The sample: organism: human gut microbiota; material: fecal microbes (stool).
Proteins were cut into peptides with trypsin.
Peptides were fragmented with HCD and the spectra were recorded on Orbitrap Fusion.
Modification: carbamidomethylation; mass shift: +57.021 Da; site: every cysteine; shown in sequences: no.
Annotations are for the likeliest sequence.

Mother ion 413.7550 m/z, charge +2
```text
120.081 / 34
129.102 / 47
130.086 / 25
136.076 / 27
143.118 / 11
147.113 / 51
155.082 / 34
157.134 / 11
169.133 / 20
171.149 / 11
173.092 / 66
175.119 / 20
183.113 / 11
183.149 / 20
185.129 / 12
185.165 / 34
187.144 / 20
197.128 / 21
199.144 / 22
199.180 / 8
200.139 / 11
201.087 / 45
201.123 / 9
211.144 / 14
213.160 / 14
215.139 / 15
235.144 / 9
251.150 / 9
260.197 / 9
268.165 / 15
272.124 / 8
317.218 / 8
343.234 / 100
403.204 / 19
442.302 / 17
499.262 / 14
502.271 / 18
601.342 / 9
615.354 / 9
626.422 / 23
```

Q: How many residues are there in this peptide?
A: Residue count: 8.

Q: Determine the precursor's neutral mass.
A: Result 825.495 Da; calc: (m/z − 1.00728) × 2.

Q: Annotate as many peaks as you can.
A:
129.10,y1-H2O
130.09,y1-NH3
147.11,y1
173.09,a2
201.09,b2
272.12,b3
343.23,y3
442.30,y4
626.42,y6

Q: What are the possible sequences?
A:
1. AEALVPVK, very high, 99%

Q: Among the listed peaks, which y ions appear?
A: y1, y3, y4 and y6.